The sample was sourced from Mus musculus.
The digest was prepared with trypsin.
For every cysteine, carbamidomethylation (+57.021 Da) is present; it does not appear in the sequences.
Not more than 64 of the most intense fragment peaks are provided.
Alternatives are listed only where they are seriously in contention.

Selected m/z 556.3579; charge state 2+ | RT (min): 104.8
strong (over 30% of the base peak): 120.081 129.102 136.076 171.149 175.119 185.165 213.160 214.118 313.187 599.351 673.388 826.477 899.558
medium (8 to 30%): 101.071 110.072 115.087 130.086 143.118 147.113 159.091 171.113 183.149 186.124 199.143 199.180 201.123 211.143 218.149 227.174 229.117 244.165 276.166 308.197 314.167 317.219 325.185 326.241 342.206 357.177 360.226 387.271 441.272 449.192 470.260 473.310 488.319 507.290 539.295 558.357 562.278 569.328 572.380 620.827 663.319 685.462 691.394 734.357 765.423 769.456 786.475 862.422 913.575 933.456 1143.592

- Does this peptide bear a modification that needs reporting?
  No modifications to list.

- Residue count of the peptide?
  It contains 11 residues.

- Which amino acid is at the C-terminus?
  Lysine (K)

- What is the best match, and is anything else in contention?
  LVLLDAGIVAK (99%)

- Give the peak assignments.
  129.102 is y1-H2O, 130.086 is y1-NH3, 147.113 is y1, 185.165 is a2, 201.123 is y2-NH3, 213.160 is b2, 218.149 is y2, 244.165 is y5^2, 317.219 is y3, 326.241 is b3, 357.177 is internal-LDAG, 441.272 is y9-H2O^2, 558.357 is y6, 673.388 is y7, 786.475 is y8, 899.558 is y9

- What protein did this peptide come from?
  Uncharacterized aarF domain-containing protein kinase 2 (Adck2, Q6NSR3), residues 480 to 490.

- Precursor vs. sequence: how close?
  The theoretical m/z is 556.3579, which gives an error of 0.0 ppm.

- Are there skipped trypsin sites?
  No missed sites.